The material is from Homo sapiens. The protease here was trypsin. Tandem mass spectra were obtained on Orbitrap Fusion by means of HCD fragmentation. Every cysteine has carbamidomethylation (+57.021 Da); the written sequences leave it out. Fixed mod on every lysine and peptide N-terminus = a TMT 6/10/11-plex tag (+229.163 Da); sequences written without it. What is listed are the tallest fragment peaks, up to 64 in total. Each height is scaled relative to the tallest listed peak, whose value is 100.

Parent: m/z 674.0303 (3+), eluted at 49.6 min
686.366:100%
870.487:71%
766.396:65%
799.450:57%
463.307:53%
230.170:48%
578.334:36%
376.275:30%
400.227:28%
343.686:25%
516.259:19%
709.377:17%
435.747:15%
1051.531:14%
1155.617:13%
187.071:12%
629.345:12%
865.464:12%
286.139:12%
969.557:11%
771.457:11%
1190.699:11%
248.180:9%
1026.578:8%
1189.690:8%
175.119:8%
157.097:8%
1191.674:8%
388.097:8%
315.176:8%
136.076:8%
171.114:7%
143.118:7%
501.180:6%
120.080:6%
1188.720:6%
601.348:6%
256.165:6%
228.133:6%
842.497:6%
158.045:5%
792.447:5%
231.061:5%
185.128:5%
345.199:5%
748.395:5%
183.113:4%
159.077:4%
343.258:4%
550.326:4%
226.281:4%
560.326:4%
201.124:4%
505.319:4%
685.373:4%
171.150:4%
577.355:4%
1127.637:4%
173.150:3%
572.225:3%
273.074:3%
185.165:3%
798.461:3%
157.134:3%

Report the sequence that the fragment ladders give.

The precursor appears at m/z 674.0303 with charge 3+; its neutral mass is 2019.069 Da.

The y-ion series, read from the C-terminus, with a start of 19.018 (water plus a proton):
y1 376.275: +357.257 = K(+229.16)
y2 463.307: +87.032 = S
y3 578.334: +115.027 = D
y4 709.377: +131.043 = M
y5 766.396: +57.019 = G
y6 865.464: +99.068 = V
y? 1051.531: +186.067 = a gap consistent with W, or A + D, or E + G
What remains between the final y ion and the whole peptide (MH+)? 968.55 = residues left unassigned

b ions, from the N-terminus, starting at a proton (1.007):
b1 345.199: +344.192 = D with the terminal +229.16
b3 516.259: +171.060 = a gap consistent with G + N
b4 629.345: +113.086 = L/I
b5 686.366: +57.021 = G
b6 799.450: +113.084 = L/I
b7 870.487: +71.037 = A
b8 969.557: +99.070 = V
b9 1026.578: +57.021 = G
b10 1155.617: +129.039 = E

Reading, N- to C-terminus: D<gap 171.060>LGLAVGEVGMDSK (unresolved stretches are given as masses). Read L as L or I.

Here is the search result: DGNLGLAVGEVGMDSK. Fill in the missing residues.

The gap of 171.060 is GN, calculated 171.064.
The peptide's calculated mass is 2019.071 Da.

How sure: very strong, 99%
Annotated peaks:
376.275: y1
463.307: y2
578.334: y3
709.377: y4
766.396: y5
865.464: y6
1051.531: y8
345.199: b1
516.259: b3
629.345: b4
686.366: b5
799.450: b6
870.487: b7
969.557: b8
1026.578: b9
1155.617: b10
560.326: y3-H2O
601.348: a4
771.457: a6
842.497: a7
143.118: int. LG-CO
157.097: int. VG
157.134: int. LA-CO
159.077: int. GE-CO
171.114: int. LG
185.128: int. LA
187.071: int. GE
228.133: int. NL
286.139: int. VGE
230.170: tag ion